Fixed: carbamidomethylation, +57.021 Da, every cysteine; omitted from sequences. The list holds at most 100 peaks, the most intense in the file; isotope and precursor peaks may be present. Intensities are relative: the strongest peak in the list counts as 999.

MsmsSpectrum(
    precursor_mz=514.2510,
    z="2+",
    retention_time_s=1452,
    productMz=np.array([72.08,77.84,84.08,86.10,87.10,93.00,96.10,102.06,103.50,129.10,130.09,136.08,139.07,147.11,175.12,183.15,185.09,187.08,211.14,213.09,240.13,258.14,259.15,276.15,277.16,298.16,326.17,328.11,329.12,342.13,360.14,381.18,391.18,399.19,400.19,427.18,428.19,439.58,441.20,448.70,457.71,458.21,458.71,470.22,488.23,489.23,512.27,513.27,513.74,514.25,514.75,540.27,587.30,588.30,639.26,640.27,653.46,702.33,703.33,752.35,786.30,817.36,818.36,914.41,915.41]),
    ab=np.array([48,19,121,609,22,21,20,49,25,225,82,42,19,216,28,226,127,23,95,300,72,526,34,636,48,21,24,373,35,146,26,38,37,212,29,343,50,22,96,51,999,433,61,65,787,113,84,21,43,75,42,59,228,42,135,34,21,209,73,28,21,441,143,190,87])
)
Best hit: LPDDVPDEK (near certain, 99%)
Chemical formula: C44H70N10O18
Calculated monoisotopic mass: 1026.4870 Da
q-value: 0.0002
Protein match: Alcohol dehydrogenase-like N-terminal domain-containing protein (ASPBRDRAFT_45633, A0A1L9UCB3)
Taxon: Aspergillus brasiliensis
Observed mass: 1026.487 Da
Order taken from the database: none
Fragment assignments: 147.11 y1, 276.15 y2, 391.18 y3, 488.23 y4, 587.30 y5, 702.33 y6, 817.36 y7, 914.41 y8, 457.71 y8++, 211.14 b2, 326.17 b3, 441.20 b4, 540.27 b5, 752.35 b7, 129.10 y1-H2O, 130.09 y1-NH3, 258.14 y2-H2O, 470.22 y4-H2O, 448.70 y8-H2O++, 183.15 a2, 512.27 a5, 514.25 parent++, 185.09 int(PD-CO), 213.09 int(PD), 328.11 int(PDD), 342.13 int(PDE), 427.18 int(PDDV), 639.26 int(PDDVPD), 72.08 Imm-V, 84.08 Imm-K-NH3, 86.10 Imm-L/I, 102.06 Imm-E, 87.10 Imm-L/I isotope, 259.15 y2-H2O isotope, 277.16 y2 isotope, 329.12 int(PDD) isotope, 428.19 int(PDDV) isotope, 458.21 y8++ isotope, 458.71 y8++ 2nd isotope, 489.23 y4 isotope, 513.27 a5 isotope, 514.75 parent++ isotope, 588.30 y5 isotope, 703.33 y6 isotope, 818.36 y7 isotope, 915.41 y8 isotope

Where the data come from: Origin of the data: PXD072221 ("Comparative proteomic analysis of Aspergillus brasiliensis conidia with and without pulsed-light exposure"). Taxon: Aspergillus brasiliensis CBS 101740. The sample: strain: CBS 101740; material: conidia; treatment: pulsed light; dose: 1.24 J/cm2. enzyme=trypsin. The experiment used Q Exactive HF as its mass spectrometer.